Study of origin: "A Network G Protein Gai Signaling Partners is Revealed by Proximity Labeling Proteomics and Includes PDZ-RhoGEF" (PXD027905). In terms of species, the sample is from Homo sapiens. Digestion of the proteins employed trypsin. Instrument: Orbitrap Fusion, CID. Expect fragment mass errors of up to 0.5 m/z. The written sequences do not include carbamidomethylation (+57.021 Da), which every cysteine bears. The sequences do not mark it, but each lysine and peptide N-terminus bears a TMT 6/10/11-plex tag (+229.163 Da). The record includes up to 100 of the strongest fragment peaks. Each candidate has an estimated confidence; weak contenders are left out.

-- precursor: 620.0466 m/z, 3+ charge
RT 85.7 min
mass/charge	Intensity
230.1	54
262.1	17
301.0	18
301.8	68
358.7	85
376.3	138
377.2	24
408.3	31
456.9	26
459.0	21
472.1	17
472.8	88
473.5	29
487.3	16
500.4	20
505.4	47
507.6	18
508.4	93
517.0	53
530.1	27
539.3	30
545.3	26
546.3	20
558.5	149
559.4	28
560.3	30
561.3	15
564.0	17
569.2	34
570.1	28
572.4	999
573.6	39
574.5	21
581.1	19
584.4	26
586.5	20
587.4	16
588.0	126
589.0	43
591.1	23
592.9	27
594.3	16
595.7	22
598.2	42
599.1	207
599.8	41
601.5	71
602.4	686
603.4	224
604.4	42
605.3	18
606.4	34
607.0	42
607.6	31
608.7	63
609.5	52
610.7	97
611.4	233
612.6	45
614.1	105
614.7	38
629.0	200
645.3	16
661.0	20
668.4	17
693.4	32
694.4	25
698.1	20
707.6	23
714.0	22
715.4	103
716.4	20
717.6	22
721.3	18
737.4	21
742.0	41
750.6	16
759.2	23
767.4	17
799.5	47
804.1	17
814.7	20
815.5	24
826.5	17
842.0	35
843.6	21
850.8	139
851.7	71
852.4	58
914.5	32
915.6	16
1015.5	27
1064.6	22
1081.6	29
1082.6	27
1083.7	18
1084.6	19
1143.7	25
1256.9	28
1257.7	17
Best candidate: KEVEAQLPEK, probability 99%
Molecular formula: C75[13C]12H147N16[15N]3O24
Calculated mass: 1857.1180 Da
Precursor error: -0.0 ppm
Share of listed intensity explained: 34%
From protein: SWI/SNF-related matrix-associated actin-dependent regulator of chromatin subfamily A member 4 (SMARCA4, P51532)
Residues: 982-991
Taxon: Homo sapiens
Precursor neutral mass: 1857.118 Da
Residues whose order the peaks leave open: K1-V3
Peak labels: {"b_2^2 or y_4^2": 358.7, "y_1": 376.3, "y_1 isotope": 377.2, "b_4^2": 472.8, "y_2": 505.4, "b_5^2": 508.4, "y_3-H2O": 584.4, "y_3": 602.4, "y_3 isotope": 603.4, "parent-H2O^3": 614.1, "b_7^2": 629.0, "y_4": 715.4, "b_9^2": 742.0, "b_3": 815.5, "y_5": 843.6, "y_6": 914.5, "y_6 isotope": 915.6, "b_5": 1015.5, "b_6": 1143.7, "b_7": 1256.9, "b_7 isotope": 1257.7}